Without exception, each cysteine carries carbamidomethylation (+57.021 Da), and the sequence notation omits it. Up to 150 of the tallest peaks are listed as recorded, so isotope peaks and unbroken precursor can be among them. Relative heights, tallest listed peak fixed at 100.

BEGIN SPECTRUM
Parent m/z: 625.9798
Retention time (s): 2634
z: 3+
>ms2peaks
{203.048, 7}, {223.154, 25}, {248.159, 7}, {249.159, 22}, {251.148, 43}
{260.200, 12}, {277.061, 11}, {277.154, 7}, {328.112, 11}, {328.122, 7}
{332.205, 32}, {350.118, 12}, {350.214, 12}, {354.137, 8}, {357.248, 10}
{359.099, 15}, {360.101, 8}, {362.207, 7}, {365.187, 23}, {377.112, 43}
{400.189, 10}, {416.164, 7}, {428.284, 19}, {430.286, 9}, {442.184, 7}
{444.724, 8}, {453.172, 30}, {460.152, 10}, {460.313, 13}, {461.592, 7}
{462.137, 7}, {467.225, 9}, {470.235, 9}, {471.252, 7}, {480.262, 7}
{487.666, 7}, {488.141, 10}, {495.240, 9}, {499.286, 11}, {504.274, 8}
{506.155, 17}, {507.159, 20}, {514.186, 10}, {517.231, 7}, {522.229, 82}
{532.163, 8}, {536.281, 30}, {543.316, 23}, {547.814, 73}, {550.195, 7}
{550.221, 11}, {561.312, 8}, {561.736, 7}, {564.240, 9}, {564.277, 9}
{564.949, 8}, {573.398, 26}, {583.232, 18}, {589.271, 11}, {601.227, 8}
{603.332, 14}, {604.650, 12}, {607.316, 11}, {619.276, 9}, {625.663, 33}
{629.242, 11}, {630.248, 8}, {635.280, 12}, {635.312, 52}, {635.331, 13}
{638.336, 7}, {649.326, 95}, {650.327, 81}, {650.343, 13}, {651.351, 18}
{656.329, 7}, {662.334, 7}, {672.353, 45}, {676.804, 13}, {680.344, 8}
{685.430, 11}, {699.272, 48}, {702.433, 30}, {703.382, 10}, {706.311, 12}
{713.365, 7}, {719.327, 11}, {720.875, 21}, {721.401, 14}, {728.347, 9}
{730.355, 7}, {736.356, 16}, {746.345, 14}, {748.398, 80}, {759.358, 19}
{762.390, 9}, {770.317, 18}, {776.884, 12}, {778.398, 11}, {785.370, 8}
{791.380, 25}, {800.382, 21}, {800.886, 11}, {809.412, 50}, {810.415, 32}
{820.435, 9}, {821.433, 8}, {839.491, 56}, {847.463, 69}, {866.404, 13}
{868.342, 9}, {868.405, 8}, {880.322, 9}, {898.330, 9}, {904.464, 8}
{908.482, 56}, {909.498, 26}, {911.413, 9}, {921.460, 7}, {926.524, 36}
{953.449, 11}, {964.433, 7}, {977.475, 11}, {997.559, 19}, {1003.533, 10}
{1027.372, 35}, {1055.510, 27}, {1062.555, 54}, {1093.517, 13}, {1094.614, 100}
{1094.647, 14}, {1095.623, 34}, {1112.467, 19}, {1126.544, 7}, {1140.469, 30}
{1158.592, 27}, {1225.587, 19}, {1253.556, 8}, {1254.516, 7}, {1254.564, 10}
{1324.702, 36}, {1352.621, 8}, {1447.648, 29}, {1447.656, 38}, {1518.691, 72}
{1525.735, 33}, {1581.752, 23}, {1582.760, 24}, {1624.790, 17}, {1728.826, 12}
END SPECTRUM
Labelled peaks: 248.159 y2, 460.313 y4, 573.398 y5, 702.433 y6, 839.491 y7, 926.524 y8, 997.559 y9, 499.286 y9^2, 1094.614 y10, 547.814 y10^2, 1324.702 y12, 800.382 y14^2, 277.154 b2, 909.498 y8-17, 603.332 y11-18^2, 1581.752 y14-18, 791.380 y14-18^2, 249.159 a2, 354.137 internal-SHE, 359.099 internal-CDT-18, 377.112 internal-CDT, 467.225 internal-SHEI, 506.155 internal-CDTE, 522.229 internal-PASHE, 635.312 internal-PASHEI, 360.101 internal-CDT-18 isotope, 800.886 y14^2 isotope, 1095.623 y10 isotope, 1582.760 y14-18 isotope
Likeliest peptide: YICDTEPASHEILVTK, 0.99
Formula: C82H130N20O28S
Theoretical neutral mass: 1874.9084 Da
Precursor error: +4.9 ppm
Backbone bonds with an ion: 10 of 15
Order not shown by the fragments: Y1-I2, C3-D4, T5-E6, L13-V14, T15-K16
Looks chimeric with: HLVANNVAM[+15.9949]VHEDAPLK (3+), giving 251.148 b2, 350.214 b3, 357.248 y3, 428.284 y4, 672.353 y6, 809.412 y7, 908.482 y8, 1055.510 y9, 1126.544 y10

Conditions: Proteins were digested with trypsin. Instrument = timsTOF Pro.